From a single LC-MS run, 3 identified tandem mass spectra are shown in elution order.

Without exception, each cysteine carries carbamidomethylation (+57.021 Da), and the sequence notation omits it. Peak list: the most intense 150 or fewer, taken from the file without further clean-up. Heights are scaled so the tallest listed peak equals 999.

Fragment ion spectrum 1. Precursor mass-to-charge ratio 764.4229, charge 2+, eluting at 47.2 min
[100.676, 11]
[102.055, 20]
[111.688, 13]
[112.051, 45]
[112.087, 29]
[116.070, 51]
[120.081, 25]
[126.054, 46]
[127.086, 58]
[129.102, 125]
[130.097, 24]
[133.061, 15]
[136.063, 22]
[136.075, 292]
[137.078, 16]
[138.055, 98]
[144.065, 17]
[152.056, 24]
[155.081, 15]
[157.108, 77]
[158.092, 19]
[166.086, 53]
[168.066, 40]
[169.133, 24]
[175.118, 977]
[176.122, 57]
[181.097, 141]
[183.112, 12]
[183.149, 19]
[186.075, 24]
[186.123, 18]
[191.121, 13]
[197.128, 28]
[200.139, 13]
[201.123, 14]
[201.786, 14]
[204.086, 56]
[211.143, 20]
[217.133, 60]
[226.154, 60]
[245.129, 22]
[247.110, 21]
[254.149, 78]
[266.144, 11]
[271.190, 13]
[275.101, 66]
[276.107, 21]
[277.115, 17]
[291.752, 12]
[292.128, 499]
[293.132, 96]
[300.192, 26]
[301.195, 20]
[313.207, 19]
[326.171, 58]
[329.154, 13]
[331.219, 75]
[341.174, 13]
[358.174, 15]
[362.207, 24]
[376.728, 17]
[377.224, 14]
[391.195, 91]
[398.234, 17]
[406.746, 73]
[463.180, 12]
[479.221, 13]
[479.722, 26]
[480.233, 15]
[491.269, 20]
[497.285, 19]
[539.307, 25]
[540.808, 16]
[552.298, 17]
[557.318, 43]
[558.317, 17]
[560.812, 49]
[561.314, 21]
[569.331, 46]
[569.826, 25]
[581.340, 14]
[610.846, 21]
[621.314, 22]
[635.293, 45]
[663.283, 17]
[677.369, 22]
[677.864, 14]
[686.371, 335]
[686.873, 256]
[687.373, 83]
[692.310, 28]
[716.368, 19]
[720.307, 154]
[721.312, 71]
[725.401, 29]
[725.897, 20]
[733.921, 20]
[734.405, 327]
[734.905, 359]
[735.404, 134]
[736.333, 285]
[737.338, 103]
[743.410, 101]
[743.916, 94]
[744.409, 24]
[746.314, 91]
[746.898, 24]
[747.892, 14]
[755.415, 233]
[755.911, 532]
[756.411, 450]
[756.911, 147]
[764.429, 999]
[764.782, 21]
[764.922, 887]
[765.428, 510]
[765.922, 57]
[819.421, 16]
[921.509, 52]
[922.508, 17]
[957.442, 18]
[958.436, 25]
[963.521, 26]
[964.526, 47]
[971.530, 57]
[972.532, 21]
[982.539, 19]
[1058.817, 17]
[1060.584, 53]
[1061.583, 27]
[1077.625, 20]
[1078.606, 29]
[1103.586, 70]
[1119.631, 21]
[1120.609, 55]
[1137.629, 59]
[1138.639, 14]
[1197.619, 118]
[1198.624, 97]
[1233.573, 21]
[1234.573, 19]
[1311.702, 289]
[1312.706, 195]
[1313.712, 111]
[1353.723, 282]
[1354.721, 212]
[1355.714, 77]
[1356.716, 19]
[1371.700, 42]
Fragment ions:
m/z 175.118: y(1)
m/z 755.911: precursor-NH3 2+
m/z 292.128: b(2)
m/z 756.411: precursor-NH3 2+ isotope
m/z 136.075: immonium Y
m/z 1353.723: b(11)
m/z 755.415: precursor-H2O 2+
m/z 1354.721: b(11) isotope
m/z 756.911: precursor-NH3 2+ 2nd isotope
m/z 1197.619: b(10)
m/z 1198.624: b(10) isotope
m/z 293.132: b(2) isotope
m/z 391.195: b(3)
m/z 157.108: y(1)-H2O
m/z 1355.714: b(11) 2nd isotope
m/z 331.219: y(2)
m/z 406.746: y(6) 2+
m/z 275.101: b(2)-NH3
m/z 1137.629: y(9)
m/z 326.171: int(PVE)
m/z 176.122: y(1) isotope
m/z 971.530: b(8)
m/z 1120.609: y(9)-NH3
m/z 560.812: y(9)-NH3 2+
m/z 569.331: y(9) 2+
m/z 557.318: y(4)
m/z 112.087: immonium R-NH3
m/z 197.128: int(VP)
m/z 539.307: y(4)-H2O
m/z 169.133: int(VP-CO)
m/z 677.369: b(11) 2+
m/z 561.314: y(9)-NH3 2+ isotope
m/z 276.107: b(2)-NH3 isotope
m/z 1119.631: y(9)-H2O
m/z 972.532: b(8) isotope
m/z 102.055: immonium E
m/z 313.207: y(2)-H2O
m/z 716.368: b(6)
m/z 1356.716: b(11) 3rd isotope
m/z 158.092: y(1)-NH3
m/z 558.317: y(4) isotope
m/z 398.234: y(6)-NH3 2+
m/z 137.078: immonium Y isotope
m/z 1138.639: y(9) isotope
m/z 581.340: int(PVEVR)
m/z 677.864: b(11) 2+ isotope
Candidate: YQVPVEVRPERR [98%]
Calculated mass: 1526.8318 Da
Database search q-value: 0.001
Protein match: Small ribosomal subunit protein uS7 (rpsG, P21469)
Position in protein: 85-96
Peptide ends: one end was not made by the enzyme

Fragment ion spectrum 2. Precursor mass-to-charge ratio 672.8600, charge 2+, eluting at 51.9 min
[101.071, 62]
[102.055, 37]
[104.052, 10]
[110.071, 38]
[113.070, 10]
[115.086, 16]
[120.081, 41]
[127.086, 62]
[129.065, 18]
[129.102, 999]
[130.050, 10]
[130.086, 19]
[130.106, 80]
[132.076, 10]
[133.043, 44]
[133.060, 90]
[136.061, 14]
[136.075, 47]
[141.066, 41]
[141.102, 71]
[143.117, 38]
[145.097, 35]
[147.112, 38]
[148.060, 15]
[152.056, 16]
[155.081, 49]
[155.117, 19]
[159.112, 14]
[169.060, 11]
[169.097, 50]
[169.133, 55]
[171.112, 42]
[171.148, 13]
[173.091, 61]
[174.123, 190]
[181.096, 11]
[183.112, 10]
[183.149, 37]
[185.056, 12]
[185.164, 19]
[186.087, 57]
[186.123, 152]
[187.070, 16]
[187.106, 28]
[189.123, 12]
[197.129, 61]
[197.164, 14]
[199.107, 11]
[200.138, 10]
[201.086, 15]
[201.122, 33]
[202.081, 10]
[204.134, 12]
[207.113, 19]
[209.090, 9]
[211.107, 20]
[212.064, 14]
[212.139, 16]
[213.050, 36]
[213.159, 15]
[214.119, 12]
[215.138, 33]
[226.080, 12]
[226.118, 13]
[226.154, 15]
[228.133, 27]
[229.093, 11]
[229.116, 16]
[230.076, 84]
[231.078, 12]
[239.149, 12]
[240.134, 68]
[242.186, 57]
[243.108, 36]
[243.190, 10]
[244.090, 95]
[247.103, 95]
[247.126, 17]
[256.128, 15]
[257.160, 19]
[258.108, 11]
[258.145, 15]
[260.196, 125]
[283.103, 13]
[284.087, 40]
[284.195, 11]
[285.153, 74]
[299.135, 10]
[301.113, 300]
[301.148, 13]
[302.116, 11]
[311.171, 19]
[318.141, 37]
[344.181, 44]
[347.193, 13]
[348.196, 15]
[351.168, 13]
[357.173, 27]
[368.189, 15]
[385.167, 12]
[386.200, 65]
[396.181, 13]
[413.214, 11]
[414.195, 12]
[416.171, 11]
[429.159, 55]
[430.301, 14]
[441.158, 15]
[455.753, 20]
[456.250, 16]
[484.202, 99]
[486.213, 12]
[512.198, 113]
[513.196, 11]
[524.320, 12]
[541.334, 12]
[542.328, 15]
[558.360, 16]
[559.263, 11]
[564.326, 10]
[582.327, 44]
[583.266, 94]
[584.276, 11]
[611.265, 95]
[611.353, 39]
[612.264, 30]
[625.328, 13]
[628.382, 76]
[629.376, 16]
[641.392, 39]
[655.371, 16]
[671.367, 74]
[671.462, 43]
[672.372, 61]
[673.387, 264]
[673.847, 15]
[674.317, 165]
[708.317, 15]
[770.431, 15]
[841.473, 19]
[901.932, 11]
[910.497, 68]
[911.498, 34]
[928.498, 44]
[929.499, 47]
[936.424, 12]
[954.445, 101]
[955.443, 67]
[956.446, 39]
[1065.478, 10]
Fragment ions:
m/z 301.113: y(3)-NH3
m/z 247.103: y(2)
m/z 133.060: y(1)
m/z 230.076: y(2)-NH3
m/z 910.497: b(9)-H2O
m/z 101.071: immonium Q
m/z 173.091: b(2)
m/z 155.081: b(2)-H2O
m/z 929.499: b(9) isotope
m/z 928.498: b(9)
m/z 641.392: b(6)
m/z 102.055: immonium E
m/z 318.141: y(3)
m/z 145.097: a(2)
m/z 911.498: b(9)-H2O isotope
m/z 455.753: b(9)-H2O 2+
m/z 841.473: b(8)
m/z 456.250: b(9)-H2O 2+ isotope
m/z 770.431: b(7)
m/z 542.328: b(5)
m/z 524.320: b(5)-H2O
m/z 231.078: y(2)-NH3 isotope
m/z 302.116: y(3)-NH3 isotope
m/z 229.093: y(2)-H2O
Candidate: TAIKQVEASVANN [99%]
Calculated mass: 1343.7045 Da
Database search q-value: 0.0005
Protein match: Small ribosomal subunit protein bS20 (rpsT, P21477)
Position in protein: 30-42
Peptide ends: one end was not made by the enzyme

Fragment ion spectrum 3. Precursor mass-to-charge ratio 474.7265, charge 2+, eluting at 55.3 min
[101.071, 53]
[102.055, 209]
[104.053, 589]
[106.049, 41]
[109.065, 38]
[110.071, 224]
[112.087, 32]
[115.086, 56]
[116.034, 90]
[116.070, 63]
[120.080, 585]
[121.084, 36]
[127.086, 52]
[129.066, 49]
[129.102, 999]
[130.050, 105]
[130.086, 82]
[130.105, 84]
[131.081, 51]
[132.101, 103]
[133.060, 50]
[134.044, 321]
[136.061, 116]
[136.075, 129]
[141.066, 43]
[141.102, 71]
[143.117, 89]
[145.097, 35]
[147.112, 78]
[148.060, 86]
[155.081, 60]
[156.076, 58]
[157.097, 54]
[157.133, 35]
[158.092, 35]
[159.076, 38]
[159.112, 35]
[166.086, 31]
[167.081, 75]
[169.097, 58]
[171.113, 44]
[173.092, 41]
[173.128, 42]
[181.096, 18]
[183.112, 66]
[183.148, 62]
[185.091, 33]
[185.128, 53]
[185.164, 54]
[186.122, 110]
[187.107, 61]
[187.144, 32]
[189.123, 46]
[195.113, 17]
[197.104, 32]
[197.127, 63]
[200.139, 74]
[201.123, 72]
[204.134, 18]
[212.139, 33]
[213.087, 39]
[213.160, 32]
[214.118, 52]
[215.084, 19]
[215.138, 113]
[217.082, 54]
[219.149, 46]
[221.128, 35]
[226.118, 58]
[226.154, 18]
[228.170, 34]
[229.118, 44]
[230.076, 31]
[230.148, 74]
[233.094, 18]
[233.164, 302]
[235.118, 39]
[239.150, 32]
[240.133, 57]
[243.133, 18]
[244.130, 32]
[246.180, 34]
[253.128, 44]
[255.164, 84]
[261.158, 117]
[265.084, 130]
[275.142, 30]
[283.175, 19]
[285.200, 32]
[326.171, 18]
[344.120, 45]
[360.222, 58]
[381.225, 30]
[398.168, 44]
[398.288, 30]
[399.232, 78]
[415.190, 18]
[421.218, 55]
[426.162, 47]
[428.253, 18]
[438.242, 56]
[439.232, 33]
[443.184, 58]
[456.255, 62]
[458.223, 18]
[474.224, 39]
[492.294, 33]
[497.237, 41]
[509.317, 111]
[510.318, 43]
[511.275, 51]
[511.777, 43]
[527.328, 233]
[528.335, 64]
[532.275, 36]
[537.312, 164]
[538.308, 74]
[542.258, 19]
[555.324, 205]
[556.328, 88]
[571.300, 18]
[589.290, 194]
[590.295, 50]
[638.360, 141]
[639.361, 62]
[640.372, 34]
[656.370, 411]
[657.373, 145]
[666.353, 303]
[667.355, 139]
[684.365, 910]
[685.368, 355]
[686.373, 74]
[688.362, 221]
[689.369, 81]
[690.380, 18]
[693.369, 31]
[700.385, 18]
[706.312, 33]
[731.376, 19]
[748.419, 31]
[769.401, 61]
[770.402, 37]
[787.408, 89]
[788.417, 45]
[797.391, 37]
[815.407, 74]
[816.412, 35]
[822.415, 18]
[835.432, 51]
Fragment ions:
m/z 684.365: b(6)
m/z 104.053: immonium M
m/z 656.370: a(6)
m/z 685.368: b(6) isotope
m/z 134.044: y(1)
m/z 666.353: b(6)-H2O
m/z 527.328: a(5)
m/z 102.055: a(1)
m/z 555.324: b(5)
m/z 537.312: b(5)-H2O
m/z 657.373: a(6) isotope
m/z 667.355: b(6)-H2O isotope
m/z 265.084: y(2)
m/z 215.138: a(2)
m/z 116.034: y(1)-H2O
m/z 787.408: a(7)
m/z 556.328: b(5) isotope
m/z 399.232: b(3)
m/z 686.373: b(6) 2nd isotope
m/z 815.407: b(7)
m/z 528.335: a(5) isotope
m/z 456.255: b(4)
m/z 438.242: b(4)-H2O
m/z 788.417: a(7) isotope
m/z 797.391: b(7)-H2O
m/z 816.412: b(7) isotope
m/z 706.312: y(6)
m/z 439.232: b(4)-NH3
m/z 112.087: immonium R-NH3
m/z 381.225: b(3)-H2O
m/z 243.133: b(2)
Candidate: ELRGVEMD [99%]
Calculated mass: 947.4382 Da
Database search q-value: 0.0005
Protein match: Large ribosomal subunit protein uL3 (rplC, P42920)
Position in protein: 82-89
Peptide ends: one end was not made by the enzyme

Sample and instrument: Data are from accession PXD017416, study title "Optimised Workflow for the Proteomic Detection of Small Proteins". The sample is from Bacillus subtilis subsp. subtilis str. 168. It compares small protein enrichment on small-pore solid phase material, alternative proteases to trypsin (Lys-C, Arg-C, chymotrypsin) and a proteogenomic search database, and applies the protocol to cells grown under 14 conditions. Recorded for this sample: strain: 168 trp+; material: cells (intracellular proteins); extract: Lys-C digest; method: Q Exactive, HCD. Peptides were generated by digestion with trypsin. The peptide ions were fragmented by HCD.